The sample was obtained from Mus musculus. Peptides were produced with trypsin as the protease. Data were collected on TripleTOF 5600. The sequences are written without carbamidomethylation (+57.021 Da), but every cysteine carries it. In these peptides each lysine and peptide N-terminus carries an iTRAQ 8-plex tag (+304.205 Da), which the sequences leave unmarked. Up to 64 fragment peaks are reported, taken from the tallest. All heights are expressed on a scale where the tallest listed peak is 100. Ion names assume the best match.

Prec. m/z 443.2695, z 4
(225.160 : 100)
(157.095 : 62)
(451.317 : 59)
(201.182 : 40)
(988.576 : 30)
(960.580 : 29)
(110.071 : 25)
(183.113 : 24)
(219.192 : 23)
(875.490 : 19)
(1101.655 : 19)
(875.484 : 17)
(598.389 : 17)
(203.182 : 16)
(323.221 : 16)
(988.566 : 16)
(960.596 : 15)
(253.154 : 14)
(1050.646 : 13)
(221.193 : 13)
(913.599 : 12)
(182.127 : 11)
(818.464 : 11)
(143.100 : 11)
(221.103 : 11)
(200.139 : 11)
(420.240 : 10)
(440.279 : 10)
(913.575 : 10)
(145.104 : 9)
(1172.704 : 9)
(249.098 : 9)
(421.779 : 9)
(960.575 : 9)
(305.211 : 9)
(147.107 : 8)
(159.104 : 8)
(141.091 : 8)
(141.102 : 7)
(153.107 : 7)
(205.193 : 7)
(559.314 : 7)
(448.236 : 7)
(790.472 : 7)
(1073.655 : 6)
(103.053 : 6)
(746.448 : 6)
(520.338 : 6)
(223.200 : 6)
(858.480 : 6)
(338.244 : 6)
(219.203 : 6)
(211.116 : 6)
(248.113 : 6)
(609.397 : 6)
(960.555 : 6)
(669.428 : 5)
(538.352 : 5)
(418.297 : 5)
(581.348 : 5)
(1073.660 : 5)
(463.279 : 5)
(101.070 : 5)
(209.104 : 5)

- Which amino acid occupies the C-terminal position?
  The residue is lysine (K).

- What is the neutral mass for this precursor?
  1769.049 Da, where the mass equals 4 times (m/z − 1.00728).

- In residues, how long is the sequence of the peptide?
  It contains 10 residues.

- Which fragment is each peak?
  451.317 y1 +K | 598.389 y2 +F | 669.428 y3 +A | 420.240 b1 +D | 818.464 b4 +RLE | 875.490 b5 +G | 988.576 b6 +L | 1101.655 b7 +L | 1172.704 b8 +A | 559.314 b2-NH3 | 790.472 a4 | 960.580 a6 | 1073.660 a7 | 305.211 whole tag

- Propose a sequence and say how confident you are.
  DRLEGLLAFK
Confidence: confident, 99%

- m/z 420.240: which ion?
  The signal at m/z 420.240 corresponds to b1, namely the first residue (D), charge 1+.

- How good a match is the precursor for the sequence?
  The error is -9.7 ppm, given a calculated m/z of 443.2738.

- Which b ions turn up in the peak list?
  b1, b4, b5, b6, b7 and b8.

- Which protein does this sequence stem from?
  Methylglutaconyl-CoA hydratase, mitochondrial (Auh, Q9JLZ3), residues 295 to 304.